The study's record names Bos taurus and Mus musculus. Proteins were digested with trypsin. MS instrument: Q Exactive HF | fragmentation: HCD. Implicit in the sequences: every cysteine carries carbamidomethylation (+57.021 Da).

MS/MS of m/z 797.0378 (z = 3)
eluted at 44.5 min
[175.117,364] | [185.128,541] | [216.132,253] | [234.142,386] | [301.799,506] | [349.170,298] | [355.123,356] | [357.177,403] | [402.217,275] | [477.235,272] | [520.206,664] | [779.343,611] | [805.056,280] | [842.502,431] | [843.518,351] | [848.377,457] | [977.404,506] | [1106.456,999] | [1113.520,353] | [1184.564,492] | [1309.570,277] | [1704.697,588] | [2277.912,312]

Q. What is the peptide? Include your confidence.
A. ALGDLSKPSEDAVEENEQQDSK (confidence 99%)

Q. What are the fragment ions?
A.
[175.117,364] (n/a) | [185.128,541] (b2) | [216.132,253] (y2-H2O) | [234.142,386] (y2) | [301.799,506] (n/a) | [349.170,298] (y3) | [355.123,356] (n/a) | [357.177,403] (b4) | [402.217,275] (n/a) | [477.235,272] (y4) | [520.206,664] (n/a) | [779.343,611] (n/a) | [805.056,280] (n/a) | [842.502,431] (n/a) | [843.518,351] (n/a) | [848.377,457] (y7) | [977.404,506] (y8) | [1106.456,999] (y9) | [1113.520,353] (b11) | [1184.564,492] (b12) | [1309.570,277] (n/a) | [1704.697,588] (y15) | [2277.912,312] (n/a)

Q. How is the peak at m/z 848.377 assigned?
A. The identity of the m/z 848.377 peak is y7: the last 7 residues (NEQQDSK), charge 1+.

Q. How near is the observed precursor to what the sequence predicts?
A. The calculated m/z is 797.0382, so the error is -0.5 ppm.